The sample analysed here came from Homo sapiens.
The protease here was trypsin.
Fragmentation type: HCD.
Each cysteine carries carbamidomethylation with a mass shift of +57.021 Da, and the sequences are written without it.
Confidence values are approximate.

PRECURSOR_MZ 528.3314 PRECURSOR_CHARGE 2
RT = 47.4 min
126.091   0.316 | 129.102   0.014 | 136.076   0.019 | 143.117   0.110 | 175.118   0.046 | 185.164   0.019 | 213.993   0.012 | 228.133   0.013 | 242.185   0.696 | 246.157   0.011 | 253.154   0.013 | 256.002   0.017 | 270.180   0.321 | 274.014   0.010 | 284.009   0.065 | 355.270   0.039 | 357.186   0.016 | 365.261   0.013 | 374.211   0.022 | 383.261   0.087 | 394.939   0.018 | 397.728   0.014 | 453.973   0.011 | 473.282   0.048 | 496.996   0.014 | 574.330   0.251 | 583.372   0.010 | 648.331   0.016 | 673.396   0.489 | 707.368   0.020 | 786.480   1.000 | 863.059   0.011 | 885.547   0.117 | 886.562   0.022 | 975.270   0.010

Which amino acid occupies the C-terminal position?
Arginine (R).

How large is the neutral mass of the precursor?
1054.648 Da = 2 × (m/z − 1.00728).

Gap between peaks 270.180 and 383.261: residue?
The gap amounts to 113.081; the matching residue is leucine or isoleucine (L/I) at residue mass 113.084.

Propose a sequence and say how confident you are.
[Acetyl]-KVIVTVQAR, 98%

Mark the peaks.
786.48 [y7], 242.19 [a2], 673.40 [y6], 270.18 [b2], 574.33 [y5], 885.55 [y8], 143.12 [a1], 383.26 [b3], 473.28 [y4], 175.12 [y1], 355.27 [a3], 374.21 [y3], 357.19 [y3-NH3], 228.13 [VQ internal], 253.15 [b2-NH3], 246.16 [y2], 583.37 [b5]